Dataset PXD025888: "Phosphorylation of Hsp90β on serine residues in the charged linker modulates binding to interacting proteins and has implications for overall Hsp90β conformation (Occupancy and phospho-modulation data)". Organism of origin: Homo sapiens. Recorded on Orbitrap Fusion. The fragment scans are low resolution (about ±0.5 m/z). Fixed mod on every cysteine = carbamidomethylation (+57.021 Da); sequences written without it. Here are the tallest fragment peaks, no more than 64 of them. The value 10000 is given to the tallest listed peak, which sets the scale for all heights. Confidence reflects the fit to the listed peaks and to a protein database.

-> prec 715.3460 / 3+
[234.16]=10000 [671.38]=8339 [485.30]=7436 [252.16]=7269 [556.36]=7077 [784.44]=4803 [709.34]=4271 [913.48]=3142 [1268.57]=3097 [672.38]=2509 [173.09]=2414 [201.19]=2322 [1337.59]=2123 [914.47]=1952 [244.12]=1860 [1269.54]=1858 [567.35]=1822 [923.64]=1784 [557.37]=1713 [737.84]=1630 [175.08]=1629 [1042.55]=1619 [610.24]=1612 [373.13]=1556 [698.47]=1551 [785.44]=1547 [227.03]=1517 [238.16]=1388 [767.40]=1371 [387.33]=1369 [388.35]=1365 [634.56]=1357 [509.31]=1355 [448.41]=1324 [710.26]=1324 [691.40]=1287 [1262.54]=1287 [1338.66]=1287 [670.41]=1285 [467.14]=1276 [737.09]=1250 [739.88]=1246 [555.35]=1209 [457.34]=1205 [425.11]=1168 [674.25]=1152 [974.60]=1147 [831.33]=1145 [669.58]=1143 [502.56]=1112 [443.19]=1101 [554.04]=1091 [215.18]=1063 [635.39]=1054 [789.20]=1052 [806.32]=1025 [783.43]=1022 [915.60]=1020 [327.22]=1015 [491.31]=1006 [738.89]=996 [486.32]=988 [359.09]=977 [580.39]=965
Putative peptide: VTK[Label:13C(6)15N(2)]NEEPS[Phospho]EEEIDAPK[Label:13C(6)15N(2)]PK[Label:13C(6)15N(2)]
Estimated confidence: 99%
Competing matches: none
Elemental formula: C69[13C]18H143N16[15N]6O37P
Theoretical neutral mass: 2143.0148 Da
Precursor mass error: +0.6 ppm
Explained intensity: 56%
Bonds covered: 10 of 17
From protein: Nucleolar RNA helicase 2 (DDX21, Q9NR30)
Location: 114-131
Precursor neutral mass: 2143.016 Da
Fragment annotation: 252.16 y2+; 485.30 y4+; 556.36 y5+; 671.38 y6+; 784.44 y7+; 913.48 y8+; 457.34 y8++; 1042.55 y9+; 201.19 b2+; 580.39 b5+; 806.32 b7+; 234.16 y2-H2O+; 767.40 y7-NH3+; 923.64 y16-H3PO4++; 691.40 b6-H2O+; 567.35 b10-H3PO4++; 1262.54 b11-H3PO4+; 173.09 a2+; 486.32 y4+ isotope; 557.37 y5+ isotope; 672.38 y6+ isotope; 785.44 y7+ isotope; 914.47 y8+ isotope